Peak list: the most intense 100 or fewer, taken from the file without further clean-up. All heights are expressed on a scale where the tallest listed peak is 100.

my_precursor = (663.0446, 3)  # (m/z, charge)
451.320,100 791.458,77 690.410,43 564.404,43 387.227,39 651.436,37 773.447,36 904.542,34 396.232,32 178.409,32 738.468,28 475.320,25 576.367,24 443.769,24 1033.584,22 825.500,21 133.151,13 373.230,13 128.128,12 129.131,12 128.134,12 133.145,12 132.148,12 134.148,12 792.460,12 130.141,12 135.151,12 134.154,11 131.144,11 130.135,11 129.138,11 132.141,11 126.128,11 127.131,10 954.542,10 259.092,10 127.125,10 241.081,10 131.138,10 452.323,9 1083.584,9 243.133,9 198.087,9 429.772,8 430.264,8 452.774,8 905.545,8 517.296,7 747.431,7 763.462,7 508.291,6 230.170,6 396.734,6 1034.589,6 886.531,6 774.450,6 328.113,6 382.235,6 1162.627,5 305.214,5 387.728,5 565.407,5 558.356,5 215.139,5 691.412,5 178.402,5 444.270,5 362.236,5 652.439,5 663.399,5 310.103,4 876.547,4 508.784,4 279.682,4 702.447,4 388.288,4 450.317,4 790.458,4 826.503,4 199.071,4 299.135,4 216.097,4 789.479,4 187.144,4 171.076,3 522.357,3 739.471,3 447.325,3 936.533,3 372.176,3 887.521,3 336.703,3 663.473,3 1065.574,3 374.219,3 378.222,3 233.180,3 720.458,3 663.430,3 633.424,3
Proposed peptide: (tmtpro)-GITNTLEESSSLK(tmtpro)
Estimated confidence: near certain
Calculated monoisotopic mass: 1986.1130 Da; Error: -0.5 ppm; Bonds covered: 12 of 12; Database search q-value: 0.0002; Source protein: DNA excision repair protein ERCC-5 (ERCC5, P28715); Stretches of unproven order: none
Ion assignments:
mz,ion
126.13,reporter
127.13,reporter
127.13,reporter
128.13,reporter
128.13,reporter
129.13,reporter
129.14,reporter
130.14,reporter
130.14,reporter
131.14,reporter
131.14,reporter
132.14,reporter
132.15,reporter
133.15,reporter
133.15,reporter
134.15,reporter
134.15,reporter
135.15,reporter
187.14,int(IT-CO)
198.09,int(TN-H2O)
215.14,int(IT)
216.10,int(TN)
241.08,int(EE-H2O)
243.13,int(LE)
259.09,int(EE)
305.21,whole tag
362.24,b1
372.18,int(LEE)
447.33,a2
451.32,y1
452.32,y1 13C
475.32,b2
558.36,b3-H2O
564.40,y2
565.41,y2 13C
576.37,b3
633.42,y3-H2O
651.44,y3
652.44,y3 13C
690.41,b4
691.41,b4 13C
720.46,y4-H2O
738.47,y4
739.47,y4 13C
763.46,a5
773.45,b5-H2O
774.45,b5-H2O 13C
791.46,b5
792.46,b5 13C
825.50,y5
826.50,y5 13C
876.55,a6
886.53,b6-H2O
887.52,b6-NH3
904.54,b6
905.55,b6 13C
936.53,y6-H2O
954.54,y6
1033.58,b7
1034.59,b7 13C
1065.57,y7-H2O
1083.58,y7
1162.63,b8

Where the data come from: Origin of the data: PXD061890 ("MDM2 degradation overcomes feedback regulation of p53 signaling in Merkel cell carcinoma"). The sample comes from Homo sapiens. The peptides come from proteins digested with trypsin. The measurements used Orbitrap Fusion Lumos as the mass spectrometer and HCD for fragmentation.